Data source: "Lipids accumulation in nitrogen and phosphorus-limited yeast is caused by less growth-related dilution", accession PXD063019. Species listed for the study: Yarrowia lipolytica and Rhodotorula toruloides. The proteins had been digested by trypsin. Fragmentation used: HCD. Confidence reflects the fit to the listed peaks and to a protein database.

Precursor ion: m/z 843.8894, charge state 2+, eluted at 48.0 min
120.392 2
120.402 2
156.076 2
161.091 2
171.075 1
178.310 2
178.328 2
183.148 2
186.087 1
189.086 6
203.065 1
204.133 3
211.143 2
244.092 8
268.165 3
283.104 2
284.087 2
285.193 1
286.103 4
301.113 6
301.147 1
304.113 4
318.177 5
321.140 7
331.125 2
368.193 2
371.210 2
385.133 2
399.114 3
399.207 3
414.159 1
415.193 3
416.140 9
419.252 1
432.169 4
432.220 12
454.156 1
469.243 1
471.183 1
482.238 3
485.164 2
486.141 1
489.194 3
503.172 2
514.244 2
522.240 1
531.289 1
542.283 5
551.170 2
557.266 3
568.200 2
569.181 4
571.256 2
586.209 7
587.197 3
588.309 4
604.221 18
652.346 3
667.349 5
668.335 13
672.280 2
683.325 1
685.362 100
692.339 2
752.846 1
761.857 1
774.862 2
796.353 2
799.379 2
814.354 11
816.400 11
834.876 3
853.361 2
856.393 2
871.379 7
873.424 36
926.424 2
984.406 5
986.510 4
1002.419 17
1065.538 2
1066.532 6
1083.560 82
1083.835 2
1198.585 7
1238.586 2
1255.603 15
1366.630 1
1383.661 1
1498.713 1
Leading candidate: TSDQGDPLGMPGVNNGK
Est. probability: 0.99
Elemental formula: C68H111N21O27S
Theoretical neutral mass: 1685.7679 Da
Precursor error: -2.2 ppm
Backbone bonds with an ion: 14 of 16
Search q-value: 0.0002
Observed mass: 1685.764 Da
Order not shown by the fragments: T1-S2, G16-K17
Fragment assignments: 685.362 (y7) | 1083.560 (y11) | 873.424 (y9) | 604.221 (b6) | 1002.419 (b10) | 1255.603 (y13) | 668.335 (y7-NH3) | 432.220 (y4) | 814.354 (b8) | 816.400 (y8) | 416.140 (int DQGD) | 244.092 (int DQ) | 1198.585 (y12) | 586.209 (b6-H2O) | 871.379 (b9) | 1066.532 (y11-NH3) | 301.113 (int DQG) | 189.086 (b2) | 984.406 (b10-H2O) | 318.177 (y3) | 542.283 (y11^2) | 986.510 (y10) | 286.103 (b3-H2O) | 304.113 (b3) | 432.169 (b4) | 588.309 (y6) | 415.193 (y4-NH3) | 204.133 (y2) | 399.207 (int PLGM) | 268.165 (int PLG) | 834.876 (precursor-H2O^2) | 482.238 (int PGVNN) | 489.194 (b5) | 587.197 (b6-NH3) | 331.125 (int SDQ) | 796.353 (b8-H2O) | 368.193 (int PGVN) | 856.393 (y9-NH3) | 161.091 (a2) | 853.361 (b9-H2O) | 1238.586 (y13-NH3) | 799.379 (y8-NH3) | 692.339 (y14^2) | 211.143 (int PL) | 183.148 (int PL-CO) | 301.147 (y3-NH3) | 414.159 (b4-H2O) | 531.289 (y5) | 1366.630 (y14-NH3) | 1383.661 (y14) | 471.183 (b5-H2O) | 203.065 (int SD) | 171.075 (b2-H2O) | 683.325 (y14-H2O^2) | 186.087 (int QG)